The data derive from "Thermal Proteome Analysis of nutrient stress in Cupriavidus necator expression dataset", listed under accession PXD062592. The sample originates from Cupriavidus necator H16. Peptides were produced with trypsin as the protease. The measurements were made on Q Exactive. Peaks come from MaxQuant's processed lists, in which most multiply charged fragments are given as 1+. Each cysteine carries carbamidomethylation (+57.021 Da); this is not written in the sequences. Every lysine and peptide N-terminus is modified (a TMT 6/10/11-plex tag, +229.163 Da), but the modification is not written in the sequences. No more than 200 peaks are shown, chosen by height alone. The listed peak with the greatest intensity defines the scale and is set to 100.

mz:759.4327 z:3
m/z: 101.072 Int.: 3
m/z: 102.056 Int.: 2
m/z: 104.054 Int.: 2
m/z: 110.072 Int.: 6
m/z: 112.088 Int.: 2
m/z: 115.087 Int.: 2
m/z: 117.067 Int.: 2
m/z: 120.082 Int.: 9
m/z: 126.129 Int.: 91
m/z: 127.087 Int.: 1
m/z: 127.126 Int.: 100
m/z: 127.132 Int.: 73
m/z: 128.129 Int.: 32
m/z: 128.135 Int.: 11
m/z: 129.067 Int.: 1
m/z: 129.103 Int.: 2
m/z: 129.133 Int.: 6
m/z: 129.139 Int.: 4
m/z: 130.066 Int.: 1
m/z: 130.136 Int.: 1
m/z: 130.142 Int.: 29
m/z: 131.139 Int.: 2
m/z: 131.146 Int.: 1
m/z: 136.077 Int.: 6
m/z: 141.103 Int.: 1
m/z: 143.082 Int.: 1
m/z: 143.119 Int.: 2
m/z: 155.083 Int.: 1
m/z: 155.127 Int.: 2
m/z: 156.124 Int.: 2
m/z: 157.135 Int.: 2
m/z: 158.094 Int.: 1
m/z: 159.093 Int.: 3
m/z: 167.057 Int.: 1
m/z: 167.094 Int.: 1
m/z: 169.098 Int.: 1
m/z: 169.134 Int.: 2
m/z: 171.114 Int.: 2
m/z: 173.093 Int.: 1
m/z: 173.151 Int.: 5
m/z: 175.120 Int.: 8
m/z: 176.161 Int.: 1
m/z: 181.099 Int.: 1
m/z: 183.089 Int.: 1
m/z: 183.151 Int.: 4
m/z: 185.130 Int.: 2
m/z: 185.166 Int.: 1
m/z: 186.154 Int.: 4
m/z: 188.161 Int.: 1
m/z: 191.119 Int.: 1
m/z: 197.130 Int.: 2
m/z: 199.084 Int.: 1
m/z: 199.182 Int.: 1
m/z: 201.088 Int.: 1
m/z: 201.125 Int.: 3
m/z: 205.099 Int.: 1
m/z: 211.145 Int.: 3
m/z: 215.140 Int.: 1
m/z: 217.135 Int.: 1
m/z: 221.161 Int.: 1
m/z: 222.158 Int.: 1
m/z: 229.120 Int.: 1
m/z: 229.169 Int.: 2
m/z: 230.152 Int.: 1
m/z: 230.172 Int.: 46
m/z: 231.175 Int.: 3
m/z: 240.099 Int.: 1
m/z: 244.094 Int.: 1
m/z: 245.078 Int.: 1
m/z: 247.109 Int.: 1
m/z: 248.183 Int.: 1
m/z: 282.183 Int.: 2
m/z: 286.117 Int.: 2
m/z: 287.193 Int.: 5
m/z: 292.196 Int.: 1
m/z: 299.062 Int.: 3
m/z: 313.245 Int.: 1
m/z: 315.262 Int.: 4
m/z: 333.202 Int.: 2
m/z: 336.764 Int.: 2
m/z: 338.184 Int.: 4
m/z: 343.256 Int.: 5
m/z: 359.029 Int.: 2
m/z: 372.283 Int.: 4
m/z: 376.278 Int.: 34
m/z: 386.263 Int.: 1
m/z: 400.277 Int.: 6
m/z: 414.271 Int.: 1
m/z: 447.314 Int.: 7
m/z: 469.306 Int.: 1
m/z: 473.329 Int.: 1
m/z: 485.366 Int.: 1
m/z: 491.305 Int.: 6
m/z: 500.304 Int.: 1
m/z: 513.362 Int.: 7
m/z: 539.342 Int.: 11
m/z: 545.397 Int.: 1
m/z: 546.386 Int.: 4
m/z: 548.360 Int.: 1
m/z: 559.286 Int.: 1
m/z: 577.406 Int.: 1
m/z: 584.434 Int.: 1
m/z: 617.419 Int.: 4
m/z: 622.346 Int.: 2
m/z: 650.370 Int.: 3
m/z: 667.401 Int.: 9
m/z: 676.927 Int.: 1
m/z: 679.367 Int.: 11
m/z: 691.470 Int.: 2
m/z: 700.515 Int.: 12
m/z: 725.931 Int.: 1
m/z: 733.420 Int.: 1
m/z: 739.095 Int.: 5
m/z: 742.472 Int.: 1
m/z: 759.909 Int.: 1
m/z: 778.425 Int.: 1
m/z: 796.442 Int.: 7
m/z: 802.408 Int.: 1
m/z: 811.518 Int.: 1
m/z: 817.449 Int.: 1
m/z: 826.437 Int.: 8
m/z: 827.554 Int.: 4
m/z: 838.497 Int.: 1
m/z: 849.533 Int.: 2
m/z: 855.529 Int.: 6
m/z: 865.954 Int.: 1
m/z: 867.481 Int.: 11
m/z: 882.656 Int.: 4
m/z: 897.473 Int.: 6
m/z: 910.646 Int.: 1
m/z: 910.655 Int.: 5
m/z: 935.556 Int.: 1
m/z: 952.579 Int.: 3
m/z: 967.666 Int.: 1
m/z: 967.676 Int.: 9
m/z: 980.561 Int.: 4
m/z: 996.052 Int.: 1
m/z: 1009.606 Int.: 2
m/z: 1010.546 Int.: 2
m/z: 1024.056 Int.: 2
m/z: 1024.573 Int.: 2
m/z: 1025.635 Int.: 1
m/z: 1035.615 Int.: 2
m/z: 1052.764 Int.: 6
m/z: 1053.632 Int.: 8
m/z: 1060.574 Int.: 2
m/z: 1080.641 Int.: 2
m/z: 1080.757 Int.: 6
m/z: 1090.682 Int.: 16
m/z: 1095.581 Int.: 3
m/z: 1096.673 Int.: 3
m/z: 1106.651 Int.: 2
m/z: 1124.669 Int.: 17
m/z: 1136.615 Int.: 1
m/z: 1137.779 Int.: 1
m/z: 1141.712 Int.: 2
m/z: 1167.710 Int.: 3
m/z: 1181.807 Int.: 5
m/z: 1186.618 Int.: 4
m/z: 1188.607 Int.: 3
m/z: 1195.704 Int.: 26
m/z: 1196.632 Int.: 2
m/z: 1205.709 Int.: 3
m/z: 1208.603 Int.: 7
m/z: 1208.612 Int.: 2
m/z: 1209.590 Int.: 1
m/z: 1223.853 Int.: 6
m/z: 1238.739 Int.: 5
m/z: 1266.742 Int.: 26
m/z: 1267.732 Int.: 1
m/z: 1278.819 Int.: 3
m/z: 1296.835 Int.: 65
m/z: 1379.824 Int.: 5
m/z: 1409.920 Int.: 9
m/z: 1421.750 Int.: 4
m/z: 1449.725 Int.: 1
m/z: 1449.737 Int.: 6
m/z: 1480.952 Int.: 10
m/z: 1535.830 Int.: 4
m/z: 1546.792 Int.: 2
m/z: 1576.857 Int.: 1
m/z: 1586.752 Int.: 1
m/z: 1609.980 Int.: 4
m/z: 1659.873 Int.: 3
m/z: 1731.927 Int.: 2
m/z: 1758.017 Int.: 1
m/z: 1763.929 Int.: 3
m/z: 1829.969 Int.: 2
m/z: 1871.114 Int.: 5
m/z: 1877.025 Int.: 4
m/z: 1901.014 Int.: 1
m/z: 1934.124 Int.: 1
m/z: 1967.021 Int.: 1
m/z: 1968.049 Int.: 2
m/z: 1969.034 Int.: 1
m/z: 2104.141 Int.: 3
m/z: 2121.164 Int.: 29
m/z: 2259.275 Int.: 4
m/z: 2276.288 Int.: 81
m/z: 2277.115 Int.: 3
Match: RIINEPTAAALAFGMDK [99%]
Calculated monoisotopic mass: 2275.2764 Da
Mass error: -0.1 ppm
Share of listed intensity explained: 56%
Source protein: Chaperone protein DnaK (dnaK, Q0K757)
Residues: 167-183
Measured neutral mass: 2275.276 Da
Order not fixed by the main ion series: R1-E5
Identified fragments:
* 376.278 = y1
* 491.305 = y2
* 622.346 = y3
* 679.367 = y4
* 826.437 = y5
* 897.473 = y6
* 855.529 = b5
* 952.579 = b6
* 1053.632 = b7
* 1124.669 = b8
* 1195.704 = b9
* 1266.742 = b10
* 1379.824 = b11
* 725.931 = b12^2
* 1901.014 = b16
* 838.497 = b5-NH3
* 935.556 = b6-NH3
* 1035.615 = b7-H2O
* 1106.651 = b8-H2O
* 1025.635 = a7
* 1096.673 = a8
* 1167.710 = a9
* 1238.739 = a10
* 2276.288 = precursor
* 102.056 = immonium E
* 104.054 = immonium M
* 112.088 = immonium R-NH3
* 120.082 = immonium F
* 230.172 = whole tag
* 126.129 = tag reporter
* 127.126 = tag reporter
* 127.132 = tag reporter
* 128.129 = tag reporter
* 128.135 = tag reporter
* 129.133 = tag reporter
* 129.139 = tag reporter
* 130.136 = tag reporter
* 130.142 = tag reporter
* 131.139 = tag reporter
* 131.146 = tag reporter
* 231.175 = whole tag+i